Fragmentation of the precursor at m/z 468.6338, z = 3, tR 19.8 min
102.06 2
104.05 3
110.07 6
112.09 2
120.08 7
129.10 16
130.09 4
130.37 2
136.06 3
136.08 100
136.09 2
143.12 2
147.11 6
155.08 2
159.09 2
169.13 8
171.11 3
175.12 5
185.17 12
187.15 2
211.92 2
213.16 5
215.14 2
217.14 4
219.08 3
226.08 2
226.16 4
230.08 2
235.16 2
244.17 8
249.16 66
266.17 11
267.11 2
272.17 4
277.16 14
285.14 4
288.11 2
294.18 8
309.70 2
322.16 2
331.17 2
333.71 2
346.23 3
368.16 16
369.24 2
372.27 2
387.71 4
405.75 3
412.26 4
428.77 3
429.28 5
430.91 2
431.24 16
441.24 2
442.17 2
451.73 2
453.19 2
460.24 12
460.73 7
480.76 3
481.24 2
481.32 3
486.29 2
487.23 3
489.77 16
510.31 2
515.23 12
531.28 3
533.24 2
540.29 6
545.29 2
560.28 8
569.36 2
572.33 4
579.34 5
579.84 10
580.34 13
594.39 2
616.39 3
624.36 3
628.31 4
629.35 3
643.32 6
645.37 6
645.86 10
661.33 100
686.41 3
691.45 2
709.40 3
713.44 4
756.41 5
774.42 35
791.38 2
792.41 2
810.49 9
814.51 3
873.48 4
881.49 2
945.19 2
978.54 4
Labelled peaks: y1 147.11, y2 244.17, y4++ 235.16, y5 616.39, y6 713.44, y7 810.49, y7++ 405.75, b2 171.11, b6 594.39, b7 691.45, b7++ 346.23, y1-H2O 129.10, y1-NH3 130.09, y2-H2O 226.16, a2 143.12, immonium F 120.08
Matches:
1. LGPVKVPPFPKPK (90%)
Mods: none
Chemical formula: C70H114N16O14
Theoretical neutral mass: 1402.8700 Da
Explained intensity: 11%
Protein match: Molybdopterin oxidoreductase Fe4S4 domain protein (DEACI_0349, A0A8S0WQ91)
Location: 385-397
Organism: Acididesulfobacillus acetoxydans
Residues the ladder does not order: L1-G2, P3-V6, P10-K11

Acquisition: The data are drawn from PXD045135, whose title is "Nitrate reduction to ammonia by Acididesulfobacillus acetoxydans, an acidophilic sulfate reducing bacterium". The sample was sourced from Acididesulfobacillus acetoxydans. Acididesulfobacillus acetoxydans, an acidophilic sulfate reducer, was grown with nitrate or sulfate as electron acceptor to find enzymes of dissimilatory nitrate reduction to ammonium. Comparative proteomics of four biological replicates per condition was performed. Conditions of this sample: strain: DSM 29876; material: cells; medium: anoxic basal medium with glycerol and yeast extract; time: mid-exponential phase; treatment: sulfate as electron acceptor (20 mM sulfate). Cleaved with trypsin. Instrument and fragmentation method: Orbitrap Exploris 480, HCD.